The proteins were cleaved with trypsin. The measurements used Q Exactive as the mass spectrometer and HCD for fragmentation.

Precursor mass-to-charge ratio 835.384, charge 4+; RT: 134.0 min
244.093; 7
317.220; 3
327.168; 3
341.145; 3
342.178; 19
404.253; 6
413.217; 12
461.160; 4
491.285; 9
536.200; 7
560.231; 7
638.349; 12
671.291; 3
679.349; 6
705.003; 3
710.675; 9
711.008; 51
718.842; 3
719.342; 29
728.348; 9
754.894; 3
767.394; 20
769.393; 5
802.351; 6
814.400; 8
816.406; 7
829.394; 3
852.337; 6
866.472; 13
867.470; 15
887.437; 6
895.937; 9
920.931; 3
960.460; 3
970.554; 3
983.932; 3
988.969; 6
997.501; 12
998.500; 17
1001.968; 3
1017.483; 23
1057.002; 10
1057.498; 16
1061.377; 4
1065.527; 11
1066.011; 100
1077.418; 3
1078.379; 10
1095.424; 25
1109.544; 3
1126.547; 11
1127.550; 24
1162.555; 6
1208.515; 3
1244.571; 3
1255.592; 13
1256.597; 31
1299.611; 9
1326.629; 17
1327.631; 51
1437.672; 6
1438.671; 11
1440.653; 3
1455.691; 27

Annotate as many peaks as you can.
y4 (404.253), y7 (679.349), y8 (816.406), y9 (887.437), y11 (1162.555), y12 (1299.611), y15^2+ (814.400), y16^2+ (895.937), y17^2+ (960.460), y18^2+ (988.969), y19^2+ (1017.483), y20^2+ (1066.011), y20^3+ (711.008), b5 (461.160), b6 (560.231), b8 (852.337), b10 (1095.424), b11 (1208.515), y10-H2O (997.501), y20-H2O^2+ (1057.002), y20-NH3^2+ (1057.498), b10-H2O (1077.418), b10-NH3 (1078.379), internal-EN (244.093), internal-PGGQ[+0.9840] (341.145), internal-YENE (536.200)

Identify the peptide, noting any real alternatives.
SGNSDVYENEIPGGQ[+0.9840]YTNLHFQAHSMGLGSK (98%)

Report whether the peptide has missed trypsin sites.
Count: 0.

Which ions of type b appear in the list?
b5, b6, b8, b10 and b11.

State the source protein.
Pyruvate carboxylase, mitochondrial (Pc, Q05920), residues 856 to 886 (not unique: other genes encoding it, 1).